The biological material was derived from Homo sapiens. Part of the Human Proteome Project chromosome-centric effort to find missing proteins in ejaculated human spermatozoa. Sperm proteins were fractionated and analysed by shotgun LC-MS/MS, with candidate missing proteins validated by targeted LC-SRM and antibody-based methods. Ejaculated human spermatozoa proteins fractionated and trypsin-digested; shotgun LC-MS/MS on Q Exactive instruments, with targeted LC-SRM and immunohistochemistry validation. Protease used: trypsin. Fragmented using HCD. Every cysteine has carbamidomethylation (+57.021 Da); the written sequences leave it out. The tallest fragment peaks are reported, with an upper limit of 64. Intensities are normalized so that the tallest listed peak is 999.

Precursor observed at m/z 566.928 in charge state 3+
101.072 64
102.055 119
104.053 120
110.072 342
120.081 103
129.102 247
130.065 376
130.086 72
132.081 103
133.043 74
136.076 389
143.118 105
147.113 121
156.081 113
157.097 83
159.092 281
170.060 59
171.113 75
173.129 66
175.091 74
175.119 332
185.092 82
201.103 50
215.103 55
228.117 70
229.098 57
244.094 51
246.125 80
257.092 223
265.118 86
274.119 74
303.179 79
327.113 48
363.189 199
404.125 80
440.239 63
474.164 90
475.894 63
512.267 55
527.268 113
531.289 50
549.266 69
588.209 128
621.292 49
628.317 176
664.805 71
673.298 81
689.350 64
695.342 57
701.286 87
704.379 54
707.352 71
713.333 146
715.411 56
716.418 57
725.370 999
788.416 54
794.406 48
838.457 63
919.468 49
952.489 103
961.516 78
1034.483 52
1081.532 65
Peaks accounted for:
175.119 y1 +R
303.179 y2 +Q
440.239 y3 +H
527.268 y4 +S
628.317 y5 +T
725.370 y6 +P
363.189 y6(2+)
838.457 y7 +L
952.489 y8 +N
1081.532 y9 +E
621.292 y10(2+) +C
664.805 y11(2+) +S
713.333 y12(2+) +P
475.894 y12(3+)
274.119 b2 +WS
707.352 y6-H2O
246.125 a2
157.097 int(SP-CO)
185.092 int(SP)
244.094 int(EN)
404.125 int(CEN)
474.164 int(PSCE)
588.209 int(PSCEN)
101.072 imm Q
102.055 imm E
110.072 imm H
133.043 imm C(cam)
159.092 imm W
Match: WSPSCENLPTSHQR
Confidence: 0.99
Molecular formula: C71H107N23O24S
Calculated mass: 1697.7580 Da
Explained intensity: 54%
Cleavages seen: 12 of 13
From protein: Maestro heat-like repeat-containing protein family member 7 (MROH7, Q68CQ1)
Protein positions: 1293-1306
Species: Homo sapiens
Measured neutral mass: 1697.762 Da
Order not fixed by the main ion series: W1-S2